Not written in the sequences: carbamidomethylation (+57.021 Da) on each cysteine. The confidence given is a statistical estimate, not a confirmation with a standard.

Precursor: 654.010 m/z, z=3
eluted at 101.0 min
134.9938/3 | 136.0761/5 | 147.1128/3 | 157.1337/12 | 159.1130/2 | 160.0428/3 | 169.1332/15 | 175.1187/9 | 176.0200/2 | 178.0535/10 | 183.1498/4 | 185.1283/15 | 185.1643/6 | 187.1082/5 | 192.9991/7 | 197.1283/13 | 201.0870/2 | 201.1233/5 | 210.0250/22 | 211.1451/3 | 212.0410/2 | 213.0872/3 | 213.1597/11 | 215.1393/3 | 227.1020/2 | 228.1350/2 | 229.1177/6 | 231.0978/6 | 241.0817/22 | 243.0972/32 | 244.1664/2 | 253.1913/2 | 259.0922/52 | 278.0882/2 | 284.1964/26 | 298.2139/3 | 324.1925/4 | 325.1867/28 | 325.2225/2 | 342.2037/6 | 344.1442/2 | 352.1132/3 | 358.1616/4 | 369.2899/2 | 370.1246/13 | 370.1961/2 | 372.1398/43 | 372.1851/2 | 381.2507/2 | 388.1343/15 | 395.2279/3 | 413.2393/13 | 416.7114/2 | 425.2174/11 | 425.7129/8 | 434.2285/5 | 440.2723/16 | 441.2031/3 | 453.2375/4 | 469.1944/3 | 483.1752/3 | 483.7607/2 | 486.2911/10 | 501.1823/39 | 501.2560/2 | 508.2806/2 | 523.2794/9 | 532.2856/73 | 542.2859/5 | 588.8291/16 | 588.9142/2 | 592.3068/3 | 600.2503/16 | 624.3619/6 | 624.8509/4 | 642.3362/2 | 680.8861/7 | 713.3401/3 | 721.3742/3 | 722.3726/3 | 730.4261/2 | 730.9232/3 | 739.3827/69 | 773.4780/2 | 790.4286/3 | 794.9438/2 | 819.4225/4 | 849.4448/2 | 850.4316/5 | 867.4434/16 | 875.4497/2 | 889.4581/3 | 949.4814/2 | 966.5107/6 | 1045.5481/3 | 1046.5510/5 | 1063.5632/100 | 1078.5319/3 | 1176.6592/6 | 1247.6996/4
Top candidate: [+42.0106]-AEEEVIAIPVQPSDHKR
Chance of being right: 99%
Mods: acetylation on the N-terminus | Chemical formula: C85H138N24O29 | Theoretical neutral mass: 1959.0062 Da | Share of listed intensity explained: 81% | Cleavages seen: 13 of 16 | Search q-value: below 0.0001 | Order taken from the database: A1-E2, S13-D14, H15-K16
Ion assignments: internal IA-CO at 157.13, internal PV-CO at 169.13, y1 at 175.12, internal IP-CO at 183.15, internal IA at 185.13, internal VI-CO at 185.16, internal PV at 197.13, internal EV-CO at 201.12, internal IP at 211.15, internal VI at 213.16, internal VQ at 228.14, internal EV at 229.12, internal EE-CO at 231.10, internal EE-H2O at 241.08, b2 at 243.10, internal EE at 259.09, internal VIA at 284.20, internal IAI at 298.21, internal EVI-H2O at 324.19, internal PVQ at 325.19, internal EVI at 342.20, a3 at 344.14, internal EEV at 358.16, internal EEE-H2O at 370.12, y6++ at 370.20, b3 at 372.14, internal AIPV at 381.25, internal EEE at 388.13, internal EVIA at 413.24, y7-H2O++ at 425.22, y7-NH3++ at 425.71, y7++ at 434.23, y3 at 440.27, b4-H2O at 483.18, y8++ at 483.76, b4 at 501.18, y9-H2O++ at 523.28, y9++ at 532.29, y10++ at 588.83, b5 at 600.25, y5 at 642.34, y12++ at 680.89, b6 at 713.34, y6-H2O at 721.37, y13++ at 730.43, y13++ M+1 at 730.92, y6 at 739.38, y14++ at 794.94, y7 at 867.44, y8-NH3 at 949.48, y8 at 966.51, y9-H2O at 1045.55, y9 at 1063.56

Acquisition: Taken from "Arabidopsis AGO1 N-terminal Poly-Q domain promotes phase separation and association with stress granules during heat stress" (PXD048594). Sampled organism(s): Arabidopsis thaliana. The sample: material: seedlings, GFP immunoprecipitate. Proteolytic enzyme: trypsin. Source instrument: Q Exactive Plus.